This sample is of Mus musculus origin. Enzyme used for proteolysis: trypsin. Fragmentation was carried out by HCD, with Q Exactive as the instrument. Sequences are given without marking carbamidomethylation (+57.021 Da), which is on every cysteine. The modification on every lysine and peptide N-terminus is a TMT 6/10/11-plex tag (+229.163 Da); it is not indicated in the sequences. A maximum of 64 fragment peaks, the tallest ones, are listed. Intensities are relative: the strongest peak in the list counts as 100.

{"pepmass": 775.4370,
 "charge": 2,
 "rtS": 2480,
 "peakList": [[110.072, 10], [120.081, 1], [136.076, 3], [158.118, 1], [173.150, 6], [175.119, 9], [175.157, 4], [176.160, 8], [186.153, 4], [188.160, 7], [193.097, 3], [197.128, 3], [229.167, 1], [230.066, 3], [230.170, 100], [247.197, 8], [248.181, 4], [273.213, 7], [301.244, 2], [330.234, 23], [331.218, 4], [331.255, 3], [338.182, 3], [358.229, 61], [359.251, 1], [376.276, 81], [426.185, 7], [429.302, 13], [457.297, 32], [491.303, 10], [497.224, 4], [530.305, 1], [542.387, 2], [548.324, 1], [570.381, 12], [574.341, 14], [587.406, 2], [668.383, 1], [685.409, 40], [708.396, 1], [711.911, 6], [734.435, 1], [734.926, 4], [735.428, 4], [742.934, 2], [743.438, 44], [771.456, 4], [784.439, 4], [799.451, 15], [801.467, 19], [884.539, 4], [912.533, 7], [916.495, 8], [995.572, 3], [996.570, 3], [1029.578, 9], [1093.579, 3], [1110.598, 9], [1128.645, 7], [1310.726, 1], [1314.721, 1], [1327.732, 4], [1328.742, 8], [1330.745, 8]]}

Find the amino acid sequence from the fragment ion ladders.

Precursor: m/z 775.4370; charge: 2+; neutral mass: 1548.859 Da.

y ions in order from the C-terminus, measured from water plus a proton (19.018):
y1 376.276: +357.258 = K(+229.16)
y2 491.303: +115.027 = D
y? 1093.579: +602.276 = an unread stretch
Delta (MH+ - last y): 456.29 = possibly A + R, or L/I + N, or Q + V, after taking off the terminal +229.16

In the b series, reading runs from the N-terminus and begins at a proton (1.007):
b1 358.229: +357.222 = Q with the terminal +229.16
b2 457.297: +99.068 = V
b3 570.381: +113.084 = L/I
b4 685.409: +115.028 = D
b5 799.451: +114.042 = N
b6 912.533: +113.082 = L/I
End of the b ladder to MH+ - H2O: 619.32 = an unread stretch

Across the two ladders, b 912.533 to the complement of y 491.303: 147.04 = M(+15.99)

The matched peptide reads QVLDNLM(ox)DK and has a calculated mass of 1548.859 Da. The steps do not tell L from I, so the letters chosen there are not shown by the ladders.

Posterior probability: 99%
Marked peaks: {"376.276": "y1", "491.303": "y2", "1093.579": "y7", "358.229": "b1", "457.297": "b2", "570.381": "b3", "685.409": "b4", "799.451": "b5", "912.533": "b6", "359.251": "y1-17", "574.341": "y3-64", "801.467": "y5-64", "916.495": "y6-64", "1029.578": "y7-64", "1128.645": "y8-64", "668.383": "b4-17", "995.572": "b7-64", "1110.598": "b8-64", "330.234": "a1", "429.302": "a2", "542.387": "a3", "771.456": "a5", "884.539": "a6", "743.438": "precursor-64(2+)", "230.170": "whole tag", "996.570": "b7-64+i"}